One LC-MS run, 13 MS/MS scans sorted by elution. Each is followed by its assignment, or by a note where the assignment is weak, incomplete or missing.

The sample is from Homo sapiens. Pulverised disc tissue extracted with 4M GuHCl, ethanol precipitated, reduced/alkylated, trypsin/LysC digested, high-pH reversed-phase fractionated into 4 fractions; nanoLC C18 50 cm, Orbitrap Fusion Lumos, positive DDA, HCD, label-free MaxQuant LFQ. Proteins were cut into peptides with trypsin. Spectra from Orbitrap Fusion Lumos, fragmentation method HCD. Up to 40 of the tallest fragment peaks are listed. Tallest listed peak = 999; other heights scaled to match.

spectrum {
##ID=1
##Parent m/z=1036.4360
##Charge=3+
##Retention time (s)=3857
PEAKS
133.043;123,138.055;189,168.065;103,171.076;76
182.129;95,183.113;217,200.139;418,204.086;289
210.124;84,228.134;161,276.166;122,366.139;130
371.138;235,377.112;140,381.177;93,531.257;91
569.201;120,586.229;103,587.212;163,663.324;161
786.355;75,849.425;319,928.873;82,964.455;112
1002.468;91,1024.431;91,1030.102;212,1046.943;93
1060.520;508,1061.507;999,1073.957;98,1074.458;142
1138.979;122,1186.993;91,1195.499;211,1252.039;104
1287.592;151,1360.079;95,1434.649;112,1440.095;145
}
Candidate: QVC(+57.02)TDINEC(+57.02)ETGQHNC(+57.02)VPN(+0.98)SVC(+57.02)INTR as its M+1 isotope
Confidence: 90%
Modifications: carbamidomethylation on C3, carbamidomethylation on C9, carbamidomethylation on C16, deamidation on N19 and carbamidomethylation on C22
Chemical formula: C121H196N40O48S4
Source protein: Cartilage oligomeric matrix protein (COMP, P49747)
Fragment annotation:
133.043	C(cam) immonium
200.139	a2
210.124	b2-H2O
228.134	b2
276.166	y2
371.138	b3-NH3
377.112	internal-C(+57.02)TD
531.257	y9(2+)
586.229	b5-H2O
587.212	b5-NH3
663.324	y5
786.355	y13(2+)
849.425	y7
964.455	y8
1030.102	parent-H2O(3+)
1061.507	y9
1073.957	y18(2+)
1074.458	y18(2+) iso1
1186.993	y20-NH3(2+)
1195.499	y20(2+)
1252.039	y21(2+)
1360.079	y23(2+)
1434.649	y12
1440.095	y24(2+)

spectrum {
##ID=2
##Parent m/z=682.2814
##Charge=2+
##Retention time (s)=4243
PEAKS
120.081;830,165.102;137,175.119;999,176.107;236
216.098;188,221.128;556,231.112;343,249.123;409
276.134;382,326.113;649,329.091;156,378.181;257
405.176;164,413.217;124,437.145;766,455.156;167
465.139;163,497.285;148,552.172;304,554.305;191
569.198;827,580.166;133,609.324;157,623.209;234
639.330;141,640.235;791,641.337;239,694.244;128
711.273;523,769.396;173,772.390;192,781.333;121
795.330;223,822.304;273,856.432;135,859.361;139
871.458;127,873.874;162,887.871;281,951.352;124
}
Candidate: FTFQEAANEC(+47.98)R
Confidence: 90%
Modifications: trioxidation on C10
Chemical formula: C56H82N16O22S
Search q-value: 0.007
Source protein: Aggrecan core protein (ACAN, P16112)
Fragment annotation:
120.081	F immonium
175.119	y1
221.128	a2
231.112	b2-H2O
249.123	b2
276.134	internal-FQ
326.113	y2
378.181	b3-H2O
405.176	internal-FQE
437.145	y3-H2O
455.156	y3
552.172	y4-NH3
569.198	y4
623.209	y5-NH3
640.235	y5
694.244	y6-NH3
711.273	y6
822.304	y7-H2O
951.352	y8-NH3

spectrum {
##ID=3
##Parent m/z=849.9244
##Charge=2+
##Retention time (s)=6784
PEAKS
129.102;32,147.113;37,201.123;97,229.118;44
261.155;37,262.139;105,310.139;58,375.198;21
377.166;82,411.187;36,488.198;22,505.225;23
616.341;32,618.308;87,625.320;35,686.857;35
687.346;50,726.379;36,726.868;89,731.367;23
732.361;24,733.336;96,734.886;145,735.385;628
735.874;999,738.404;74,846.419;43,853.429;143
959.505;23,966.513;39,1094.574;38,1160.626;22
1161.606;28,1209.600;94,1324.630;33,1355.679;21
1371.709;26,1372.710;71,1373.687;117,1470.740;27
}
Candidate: DLPPDTTLLDLQN(+0.98)N(+0.98)K
Confidence: 99%
Modifications: deamidation on N13 and deamidation on N14
Chemical formula: C73H119N17O29
Source protein: Decorin (DCN, P07585)
Fragment annotation:
129.102	y1-H2O
147.113	y1
201.123	a2
229.118	b2
262.139	y2
310.139	internal-PPD
377.166	y3
411.187	internal-PPDT
488.198	y4-NH3
505.225	y4
618.308	y5
625.320	internal-PPDTTL
687.346	y12(2+)
726.868	y13-H2O(2+)
733.336	y6
735.874	y13(2+)
846.419	y7
853.429	b8
959.505	y8
966.513	b9
1161.606	y10
1355.679	y12-H2O
1373.687	y12
1470.740	y13

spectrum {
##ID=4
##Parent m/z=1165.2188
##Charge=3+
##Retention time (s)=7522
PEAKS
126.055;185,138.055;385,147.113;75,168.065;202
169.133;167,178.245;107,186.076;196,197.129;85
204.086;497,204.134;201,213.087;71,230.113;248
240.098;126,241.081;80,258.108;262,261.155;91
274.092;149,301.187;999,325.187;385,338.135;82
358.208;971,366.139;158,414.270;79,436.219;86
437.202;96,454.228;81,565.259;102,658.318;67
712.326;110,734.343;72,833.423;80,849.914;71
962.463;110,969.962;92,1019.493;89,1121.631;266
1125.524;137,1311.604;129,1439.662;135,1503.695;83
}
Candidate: QEPVQFGEIGGH(+57.02)TQINYVQWYEC(+57.02)GTTIPGK
Confidence: 30%
Fragment annotation:
147.113	y1
169.133	internal-PV-CO
197.129	internal-PV
204.134	y2
230.113	a2
240.098	b2-H2O
241.081	b2-NH3
258.108	b2
301.187	y3
325.187	internal-PVQ
338.135	b3-NH3
414.270	y4
436.219	b4-H2O
437.202	b4-NH3
454.228	b4
565.259	b5-NH3
658.318	internal-PVQFGE
712.326	b6-NH3
833.423	y8
962.463	y9
1019.493	b18-NH3(2+)
1125.524	y10
1311.604	y11
1439.662	y12

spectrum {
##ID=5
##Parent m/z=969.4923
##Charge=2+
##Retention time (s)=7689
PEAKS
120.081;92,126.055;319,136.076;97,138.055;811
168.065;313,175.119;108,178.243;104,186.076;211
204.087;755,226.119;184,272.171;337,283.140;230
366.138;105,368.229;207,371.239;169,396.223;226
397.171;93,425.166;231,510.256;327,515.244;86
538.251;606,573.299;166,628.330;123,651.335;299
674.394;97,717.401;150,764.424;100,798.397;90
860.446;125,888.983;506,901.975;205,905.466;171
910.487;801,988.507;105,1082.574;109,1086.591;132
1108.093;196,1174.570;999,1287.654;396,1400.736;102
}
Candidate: EESPLLIGQ(-17.03)QSTVSDVPR
Confidence: 35%
Fragment annotation:
175.119	y1
272.171	y2
371.239	y3
425.166	b4-H2O
538.251	b5-H2O
573.299	y5
651.335	b6-H2O
764.424	b7-H2O
860.446	y8
988.507	y9

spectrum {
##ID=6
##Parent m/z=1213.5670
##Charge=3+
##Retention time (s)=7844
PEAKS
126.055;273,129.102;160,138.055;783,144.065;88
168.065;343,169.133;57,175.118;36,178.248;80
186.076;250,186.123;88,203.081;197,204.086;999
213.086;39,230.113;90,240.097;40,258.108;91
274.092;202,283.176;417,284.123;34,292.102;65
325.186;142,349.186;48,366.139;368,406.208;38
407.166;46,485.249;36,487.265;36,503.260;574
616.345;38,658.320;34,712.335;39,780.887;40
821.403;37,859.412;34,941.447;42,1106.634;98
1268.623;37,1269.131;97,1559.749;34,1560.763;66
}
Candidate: no confident match

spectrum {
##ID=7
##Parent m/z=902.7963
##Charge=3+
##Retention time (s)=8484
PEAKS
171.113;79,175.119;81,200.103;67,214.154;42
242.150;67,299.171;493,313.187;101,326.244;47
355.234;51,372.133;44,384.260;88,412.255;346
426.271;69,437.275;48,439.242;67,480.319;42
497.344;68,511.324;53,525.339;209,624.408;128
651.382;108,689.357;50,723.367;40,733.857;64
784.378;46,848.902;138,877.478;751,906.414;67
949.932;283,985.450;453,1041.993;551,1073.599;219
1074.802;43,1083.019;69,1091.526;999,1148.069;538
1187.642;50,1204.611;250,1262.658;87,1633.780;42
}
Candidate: VAQLIVIASDETPC(+57.02)NPVPESYLIR + a sodium ion in place of a proton (+21.982 Da) (site open)
Confidence: 90%
Source protein: Cartilage intermediate layer protein 1 (CILP, O75339)
Fragment annotation:
171.113	b2
175.119	y1
200.103	internal-AQ
214.154	internal-QL-CO
242.150	internal-QL
299.171	b3
313.187	internal-AQL
326.244	internal-LIV
355.234	internal-QLI
372.133	internal-PC(+57.02)N
384.260	y3-NH3
412.255	b4
426.271	internal-AQLI
439.242	y7(2+)
497.344	a5
525.339	b5
624.408	b6
651.382	y5
848.902	y14(2+)
877.478	y7
906.414	y15(2+)
949.932	y16(2+)
985.450	y17(2+)
1041.993	y18(2+)
1073.599	y9
1083.019	y19-NH3(2+)
1091.526	y19(2+)
1148.069	y20(2+)
1187.642	y10
1204.611	y21(2+)
1262.658	b12
1633.780	b15

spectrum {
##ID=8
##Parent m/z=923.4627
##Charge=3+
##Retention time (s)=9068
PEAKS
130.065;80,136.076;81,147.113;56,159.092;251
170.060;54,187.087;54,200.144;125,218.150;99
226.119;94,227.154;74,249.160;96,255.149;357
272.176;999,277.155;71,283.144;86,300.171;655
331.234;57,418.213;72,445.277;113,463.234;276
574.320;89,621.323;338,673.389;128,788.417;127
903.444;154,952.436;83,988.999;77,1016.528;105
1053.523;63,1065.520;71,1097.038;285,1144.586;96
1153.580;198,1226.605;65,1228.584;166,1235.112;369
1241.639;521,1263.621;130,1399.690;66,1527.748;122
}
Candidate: not identified

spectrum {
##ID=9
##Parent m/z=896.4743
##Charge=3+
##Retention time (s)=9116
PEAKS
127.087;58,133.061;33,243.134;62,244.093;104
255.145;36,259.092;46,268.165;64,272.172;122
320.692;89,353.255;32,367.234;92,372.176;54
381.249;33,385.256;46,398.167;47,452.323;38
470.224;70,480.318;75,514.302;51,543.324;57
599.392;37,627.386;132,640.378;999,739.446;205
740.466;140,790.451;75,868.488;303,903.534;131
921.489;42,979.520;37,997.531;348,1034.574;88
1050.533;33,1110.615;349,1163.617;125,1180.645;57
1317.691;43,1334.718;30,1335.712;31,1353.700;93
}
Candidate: unknown

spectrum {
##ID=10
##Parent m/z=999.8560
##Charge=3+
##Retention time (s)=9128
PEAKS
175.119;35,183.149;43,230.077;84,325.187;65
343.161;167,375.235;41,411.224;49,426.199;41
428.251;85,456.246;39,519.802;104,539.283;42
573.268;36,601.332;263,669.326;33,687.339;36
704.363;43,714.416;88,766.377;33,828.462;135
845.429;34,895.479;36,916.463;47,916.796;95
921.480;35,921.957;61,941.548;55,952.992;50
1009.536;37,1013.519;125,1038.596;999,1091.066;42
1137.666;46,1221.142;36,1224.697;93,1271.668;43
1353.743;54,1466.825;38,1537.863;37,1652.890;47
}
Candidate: LNN(+0.98)LTFLYLDHN(+0.98)ALESVPLNLPESLR
Confidence: 50%
Other candidates: LN(+0.98)NLTFLYLDHN(+0.98)ALESVPLNLPESLR (50%)
Same sequence; the site is what is uncertain.
Source protein: Mimecan (OGN, P20774)
Fragment annotation for the first candidate:
175.119	y1
230.077	internal-NN(+0.98)
325.187	internal-PLN
343.161	b3
375.235	y3
428.251	a4
456.246	b4
519.802	y9(2+)
539.283	b5-H2O
601.332	y5
687.339	b6-NH3
704.363	b6
714.416	y6
766.377	b13(2+)
828.462	y7
895.479	y16(2+)
921.957	b16-H2O(2+)
941.548	y8
952.992	y17(2+)
1009.536	y18(2+)
1038.596	y9
1091.066	y19(2+)
1137.666	y10
1221.142	y21(2+)
1224.697	y11
1271.668	y22(2+)
1353.743	y12
1466.825	y13
1537.863	y14
1652.890	y15

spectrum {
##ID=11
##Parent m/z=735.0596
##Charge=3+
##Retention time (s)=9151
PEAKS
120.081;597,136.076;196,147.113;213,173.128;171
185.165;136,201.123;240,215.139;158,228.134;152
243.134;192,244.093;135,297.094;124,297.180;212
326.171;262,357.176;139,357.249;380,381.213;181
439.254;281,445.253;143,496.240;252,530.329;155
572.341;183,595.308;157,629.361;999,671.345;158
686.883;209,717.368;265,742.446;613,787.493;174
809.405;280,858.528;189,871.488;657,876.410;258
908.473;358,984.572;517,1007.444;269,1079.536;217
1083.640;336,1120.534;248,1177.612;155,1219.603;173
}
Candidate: VTFN(+0.98)GLN(+0.98)QMIVIELGTNPLK
Confidence: 65%
Other candidates: VTFN(+0.98)GLNQ(+0.98)MIVIELGTNPLK (30%)
Same sequence; the site is what is uncertain.
Source protein: Decorin (DCN, P07585)
Fragment annotation for the first candidate:
120.081	F immonium
147.113	y1
173.128	a2
201.123	b2
215.139	internal-IE-CO
243.134	internal-IE
244.093	internal-N(+0.98)Q
357.176	internal-LN(+0.98)Q
357.249	y3
572.341	y5
629.361	y6
742.446	y7
871.488	y8
876.410	b8
984.572	y9
1007.444	b9
1083.640	y10
1120.534	b10
1219.603	b11

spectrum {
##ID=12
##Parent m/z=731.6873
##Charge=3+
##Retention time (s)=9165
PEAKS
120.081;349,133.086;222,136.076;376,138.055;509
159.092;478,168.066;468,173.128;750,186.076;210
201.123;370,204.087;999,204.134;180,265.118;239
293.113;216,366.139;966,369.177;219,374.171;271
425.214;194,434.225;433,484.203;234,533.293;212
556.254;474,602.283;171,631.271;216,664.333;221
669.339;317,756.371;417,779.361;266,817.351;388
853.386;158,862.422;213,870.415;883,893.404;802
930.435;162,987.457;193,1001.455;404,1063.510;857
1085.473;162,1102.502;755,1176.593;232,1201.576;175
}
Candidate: SLPGVN(+0.98)DFWLGINDMVTEGK
Confidence: 90%
Modifications: deamidation on N6
Chemical formula: C98H149N23O32S
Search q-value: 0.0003
Source protein: C-type lectin domain family 3 member A (CLEC3A, O75596)
Fragment annotation:
120.081	F immonium
159.092	W immonium
173.128	a2
201.123	b2
204.134	y2
369.177	internal-PGVN(+0.98)
434.225	y4
484.203	internal-PGVN(+0.98)D
533.293	y5
631.271	internal-PGVN(+0.98)DF
664.333	y6
779.361	y7
893.404	y8
1063.510	y10
1176.593	y11

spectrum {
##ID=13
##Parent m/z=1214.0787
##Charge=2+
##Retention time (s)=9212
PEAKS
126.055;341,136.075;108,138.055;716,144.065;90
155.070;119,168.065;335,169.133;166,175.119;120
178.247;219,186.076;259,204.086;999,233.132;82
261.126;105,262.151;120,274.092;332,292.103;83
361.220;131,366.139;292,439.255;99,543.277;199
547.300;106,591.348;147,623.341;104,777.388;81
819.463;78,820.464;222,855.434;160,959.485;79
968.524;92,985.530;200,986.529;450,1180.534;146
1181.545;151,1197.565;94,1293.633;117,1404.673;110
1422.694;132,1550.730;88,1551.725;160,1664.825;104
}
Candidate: M(+15.99)LN(+0.98)TSSLLEQLNEQFN(+0.98)WVSR
Confidence: 35%
Other candidates: M(+15.99)LN(+0.98)TSSLLEQLN(+0.98)EQFNWVSR (20%); M(+15.99)LN(+0.98)TSSLLEQLNEQ(+0.98)FNWVSR (15%); M(+15.99)LNTSSLLEQ(+0.98)LNEQFN(+0.98)WVSR (5%)
Same sequence; the site is what is uncertain.
Fragment annotation for the first candidate:
175.119	y1
233.132	a2
261.126	b2
262.151	y2
361.220	y3
547.300	y4
1180.534	y9
1181.545	y9 iso1
1293.633	y10
1404.673	y11-NH3
1550.730	y12
1551.725	y12 iso1